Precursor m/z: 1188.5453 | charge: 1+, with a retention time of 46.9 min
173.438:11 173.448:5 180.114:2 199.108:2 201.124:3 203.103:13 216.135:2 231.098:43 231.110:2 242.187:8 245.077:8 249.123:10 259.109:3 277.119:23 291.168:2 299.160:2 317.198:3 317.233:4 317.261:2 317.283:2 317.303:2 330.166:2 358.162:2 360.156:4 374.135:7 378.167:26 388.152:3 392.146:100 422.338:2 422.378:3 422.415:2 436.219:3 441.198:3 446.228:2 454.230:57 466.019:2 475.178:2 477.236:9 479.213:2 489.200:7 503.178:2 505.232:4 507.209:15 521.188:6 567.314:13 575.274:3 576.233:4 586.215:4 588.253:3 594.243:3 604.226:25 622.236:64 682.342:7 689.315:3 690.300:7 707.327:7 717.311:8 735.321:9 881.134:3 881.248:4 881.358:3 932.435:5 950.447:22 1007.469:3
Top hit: TEFEDIKSGY, 0.99
Modifications: none | Theoretical neutral mass: 1187.5346 Da | Matched intensity: 81% | Cleavages seen: 7 of 9 | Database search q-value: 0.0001 | Residues whose order the peaks leave open: T1-E2, K7-S8
Interpreted peaks: internal-FED = 392.15; b5 = 622.24; y4 = 454.23; b2 = 231.10; b3 = 378.17; b5-H2O = 604.23; internal-EF = 277.12; b8 = 950.45; b4 = 507.21; a2 = 203.10; y5 = 567.31; internal-EF-CO = 249.12; b6 = 735.32; internal-ED = 245.08; internal-IK = 242.19; b6-H2O = 717.31; y6 = 682.34; internal-FED-H2O = 374.14; a6 = 707.33; internal-EFED = 521.19; b8-H2O = 932.44; internal-FEDI = 505.23; a5 = 594.24; internal-EF-H2O = 259.11; y4-H2O = 436.22; b9 = 1007.47; a4 = 479.21; internal-KS = 216.14; internal-EDI = 358.16

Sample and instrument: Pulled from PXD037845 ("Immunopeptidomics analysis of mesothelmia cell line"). Organism of origin: Homo sapiens. The peptides were not produced by a protease digestion step. Analysis was carried out on Orbitrap Fusion.